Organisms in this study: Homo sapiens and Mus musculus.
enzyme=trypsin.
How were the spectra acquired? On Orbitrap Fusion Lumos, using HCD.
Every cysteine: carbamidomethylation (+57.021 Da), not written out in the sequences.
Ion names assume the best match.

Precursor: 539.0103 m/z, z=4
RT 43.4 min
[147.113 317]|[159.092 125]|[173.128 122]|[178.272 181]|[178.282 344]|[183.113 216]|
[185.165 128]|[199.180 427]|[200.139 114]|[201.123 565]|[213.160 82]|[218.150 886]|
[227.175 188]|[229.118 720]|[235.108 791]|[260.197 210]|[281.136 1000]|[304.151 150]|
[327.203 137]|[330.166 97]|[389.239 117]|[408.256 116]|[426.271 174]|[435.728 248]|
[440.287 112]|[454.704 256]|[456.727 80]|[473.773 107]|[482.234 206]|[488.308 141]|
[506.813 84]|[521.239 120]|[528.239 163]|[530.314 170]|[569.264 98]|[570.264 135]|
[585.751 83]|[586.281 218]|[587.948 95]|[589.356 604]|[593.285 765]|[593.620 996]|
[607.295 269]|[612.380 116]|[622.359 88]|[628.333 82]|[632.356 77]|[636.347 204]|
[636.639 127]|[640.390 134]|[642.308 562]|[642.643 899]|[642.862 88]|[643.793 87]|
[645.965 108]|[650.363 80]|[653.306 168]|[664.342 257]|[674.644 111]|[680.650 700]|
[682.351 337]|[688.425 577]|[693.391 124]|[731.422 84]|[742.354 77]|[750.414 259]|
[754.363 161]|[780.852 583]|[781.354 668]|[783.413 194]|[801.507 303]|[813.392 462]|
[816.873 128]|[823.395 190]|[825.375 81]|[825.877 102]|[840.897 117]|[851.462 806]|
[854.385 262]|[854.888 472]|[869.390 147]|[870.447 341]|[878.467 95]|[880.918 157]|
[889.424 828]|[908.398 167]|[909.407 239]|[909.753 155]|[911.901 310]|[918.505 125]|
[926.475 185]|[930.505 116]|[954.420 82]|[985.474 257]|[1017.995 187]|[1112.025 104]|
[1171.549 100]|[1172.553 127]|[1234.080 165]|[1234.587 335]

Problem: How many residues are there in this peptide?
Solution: A total of 17 residues.

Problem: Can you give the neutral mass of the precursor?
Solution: Neutral mass: 2152.012 Da; formula: (m/z − 1.00728) × 4.

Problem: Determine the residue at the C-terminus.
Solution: It is lysine (K).

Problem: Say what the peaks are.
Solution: 593.620 y14+++ 13C, 642.643 y15+++ 13C, 218.150 y2+, 889.424 y14++, 593.285 y14+++, 229.118 b2+, 680.650 y16+++, 201.123 a2+, 642.308 y15+++, 870.447 y7+, 147.113 y1+, 607.295 int. PTRHD, 985.474 y8+, 435.728 y7++, 586.281 y9++, 636.347 y5+, 783.413 y6+, 880.918 y14-NH3++, 1172.553 y9+ 13C, 159.092 W immonium, 840.897 y13++, 200.139 y2-H2O+, 645.965 b15+++, 1171.549 y9+, 643.793 y10++

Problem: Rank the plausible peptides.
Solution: IDFPTRHDWDSFFRDAK [high]

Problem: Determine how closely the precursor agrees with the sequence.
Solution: Theoretical m/z 539.0104; mass error -0.3 ppm.

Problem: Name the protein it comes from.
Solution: A-kinase anchor protein 17A (AKAP17A, Q02040, Homo sapiens), residues 119 to 135.

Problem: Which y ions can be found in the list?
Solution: y1, y2, y5, y6, y7, y8, y9, y10, y13, y14, y15 and y16.